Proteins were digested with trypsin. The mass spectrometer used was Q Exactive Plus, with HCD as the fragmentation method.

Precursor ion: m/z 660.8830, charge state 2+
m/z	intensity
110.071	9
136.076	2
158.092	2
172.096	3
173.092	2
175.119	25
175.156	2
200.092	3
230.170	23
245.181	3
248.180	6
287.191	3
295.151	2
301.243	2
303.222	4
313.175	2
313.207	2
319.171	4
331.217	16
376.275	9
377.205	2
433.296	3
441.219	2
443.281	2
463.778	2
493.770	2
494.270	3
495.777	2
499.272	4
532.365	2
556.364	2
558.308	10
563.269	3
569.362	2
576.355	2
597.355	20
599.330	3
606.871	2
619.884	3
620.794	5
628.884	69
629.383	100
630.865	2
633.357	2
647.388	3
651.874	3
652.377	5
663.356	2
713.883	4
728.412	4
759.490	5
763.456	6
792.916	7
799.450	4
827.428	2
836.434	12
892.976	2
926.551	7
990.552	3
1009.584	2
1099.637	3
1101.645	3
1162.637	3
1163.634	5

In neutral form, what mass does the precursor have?
1319.751 Da, which is the difference m/z − 1.00728 multiplied by 2.

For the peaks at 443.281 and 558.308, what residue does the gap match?
The gap equals 115.027 and corresponds to aspartate (D), which has a residue mass of 115.027.

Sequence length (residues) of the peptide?
11 residues.

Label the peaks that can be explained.
175.119 y1 | 763.456 y7 | 287.191 b1 | 443.281 b3 | 558.308 b4 | 728.412 b6 | 799.450 b7 | 1009.584 b9 | 158.092 y1-NH3 | 295.151 y2-NH3 | 651.874 prec-H2O++ | 110.071 imm(H) | 230.170 intact tag

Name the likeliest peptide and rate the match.
  [TMT6plex]-GGVDAVAPLHR | 0.99

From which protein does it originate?
Iron-regulated protein (E8L03_17135, A0ABX6NIU8), residues 227 to 237 (not unique: other genes encoding it, 1).

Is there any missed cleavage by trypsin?
None.